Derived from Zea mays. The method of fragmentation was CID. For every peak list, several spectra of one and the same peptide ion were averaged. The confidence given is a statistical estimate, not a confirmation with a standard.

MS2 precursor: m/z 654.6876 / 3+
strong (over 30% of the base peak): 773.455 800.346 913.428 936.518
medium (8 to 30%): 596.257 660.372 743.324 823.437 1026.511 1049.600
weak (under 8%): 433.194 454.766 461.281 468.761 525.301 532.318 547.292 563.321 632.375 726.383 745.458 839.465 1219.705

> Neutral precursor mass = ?
Taking the proton mass 1.00728 off the m/z and then multiplying by 3 gives 1961.041 Da.

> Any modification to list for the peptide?
Modifications to report: none.

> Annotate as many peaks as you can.
433.194 -> y3 +EER, 596.257 -> y4 +Y, 743.324 -> y5 +F, 800.346 -> y6 +G, 913.428 -> y7 +I, 1026.511 -> y8 +L, 461.281 -> b4, 532.318 -> b5 +A, 660.372 -> b6 +Q, 773.455 -> b7 +I, 936.518 -> b8 +Y, 468.761 -> b8++, 1049.600 -> b9 +L, 525.301 -> b9++, 1219.705 -> b11 +IG, 632.375 -> a6, 745.458 -> a7, 547.292 -> int(PHLAQ)

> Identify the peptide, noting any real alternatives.
IPHLAQIYLIGFYEER, probability 99%

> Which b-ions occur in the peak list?
b4, b5, b6, b7, b8, b9 and b11.

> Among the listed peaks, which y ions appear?
y3, y4, y5, y6, y7 and y8.

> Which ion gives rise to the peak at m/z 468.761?
m/z 468.761 represents b8++, namely the first 8 residues (IPHLAQIY), charge 2+.